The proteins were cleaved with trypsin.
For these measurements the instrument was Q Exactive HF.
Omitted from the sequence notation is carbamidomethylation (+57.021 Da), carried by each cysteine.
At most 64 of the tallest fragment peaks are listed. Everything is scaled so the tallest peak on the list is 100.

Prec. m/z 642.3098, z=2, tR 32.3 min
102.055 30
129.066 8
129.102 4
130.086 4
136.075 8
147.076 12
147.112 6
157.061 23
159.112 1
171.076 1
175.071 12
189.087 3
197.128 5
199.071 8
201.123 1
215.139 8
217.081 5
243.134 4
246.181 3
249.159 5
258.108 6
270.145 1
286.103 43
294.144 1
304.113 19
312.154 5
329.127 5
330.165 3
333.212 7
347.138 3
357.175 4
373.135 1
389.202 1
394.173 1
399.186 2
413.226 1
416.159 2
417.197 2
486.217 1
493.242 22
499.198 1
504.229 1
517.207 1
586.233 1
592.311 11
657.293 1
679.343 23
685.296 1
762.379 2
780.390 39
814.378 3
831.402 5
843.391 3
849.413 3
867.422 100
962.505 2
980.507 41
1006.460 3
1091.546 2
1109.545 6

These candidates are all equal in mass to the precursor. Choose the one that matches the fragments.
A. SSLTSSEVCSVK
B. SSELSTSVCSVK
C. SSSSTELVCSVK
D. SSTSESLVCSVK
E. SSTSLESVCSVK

B, which is SSELSTSVCSVK. Tally of matched b and y ions: 8 for A, 14 for B, 7 for C, 7 for D and 8 for E.

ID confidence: 99%
Ion assignments: 867.42 [y8], 286.10 [b3-H2O], 980.51 [y9], 780.39 [y7], 102.06 [immonium E], 157.06 [b2-H2O], 679.34 [y6], 493.24 [y4], 304.11 [b3], 175.07 [b2], 147.08 [a2], 592.31 [y5], 199.07 [internal SE-H2O], 215.14 [internal EL-CO], 333.21 [y3], 147.11 [y1], 1109.55 [y10], 217.08 [internal SE], 312.15 [internal SEL-H2O], 329.13 [internal SVC-H2O], 129.10 [y1-H2O], 130.09 [y1-NH3], 243.13 [internal EL], 246.18 [y2], 330.17 [internal SEL], 849.41 [y8-H2O], 189.09 [internal ST], 347.14 [internal SVC], 1091.55 [y10-H2O], 762.38 [y7-H2O], 417.20 [b4], 399.19 [b4-H2O], 389.20 [a4], 504.23 [b5], 486.22 [b5-H2O], 201.12 [internal LS], 171.08 [internal ST-H2O]